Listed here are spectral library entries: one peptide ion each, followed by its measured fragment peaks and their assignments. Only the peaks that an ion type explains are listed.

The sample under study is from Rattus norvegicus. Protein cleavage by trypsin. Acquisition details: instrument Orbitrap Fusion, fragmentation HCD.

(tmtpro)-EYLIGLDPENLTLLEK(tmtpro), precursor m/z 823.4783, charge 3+
136.076 10 imm(Y)
143.118 6 int. IG-CO
171.113 13 int. IG
185.093 9 int. DP-CO
187.145 10 int. LT-CO
197.129 7 int. LT-H2O
199.108 19 int. PE-CO
200.140 2 int. NL-CO
201.124 5 int. LD-CO
213.087 9 int. DP
215.139 14 int. LT
226.083 2 int. EN-H2O
227.103 44 int. PE
228.135 10 int. NL
229.119 6 int. LD
243.134 2 int. LE
244.093 2 int. EN
286.140 8 int. GLD
305.215 19 whole tag
311.172 15 int. NLT-H2O
324.120 4 int. DPE-H2O
329.182 2 int. NLT
341.146 49 int. PEN
342.130 7 int. DPE
399.224 5 int. IGLD
406.262 4 a(1)
434.258 45 b(1)
451.321 65 y(1)
454.231 17 int. PENL
456.173 7 int. DPEN
562.354 9 y(2)-H2O
569.327 11 a(2)
580.364 63 y(2)
597.322 61 b(2)
675.437 2 y(3)-H2O
682.411 16 a(3)
693.448 55 y(3)
710.406 100 b(3)
806.533 20 y(4)
880.511 43 b(5)
907.580 15 y(5)
965.600 5 a(6)
993.596 18 b(6)
1108.624 68 b(7)
Probability: 99%

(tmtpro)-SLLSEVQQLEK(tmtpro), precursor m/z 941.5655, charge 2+
305.214 44 whole tag
364.252 11 a(1)
392.247 79 b(1)
451.320 70 y(1)
477.337 13 a(2)
487.320 10 b(2)-H2O
505.331 59 b(2)
580.363 41 y(2)
590.424 6 a(3)
618.416 58 b(3)
687.438 8 b(4)-H2O
693.447 26 y(3)
705.447 29 b(4)
804.480 8 y(4)-NH3
806.494 13 a(5)
816.480 12 b(5)-H2O
821.505 10 y(4)
834.490 100 b(5)
933.559 47 b(6)
949.563 22 y(5)
1061.615 45 b(7)
1189.675 23 b(8)
1264.709 8 y(8)
Probability: 99%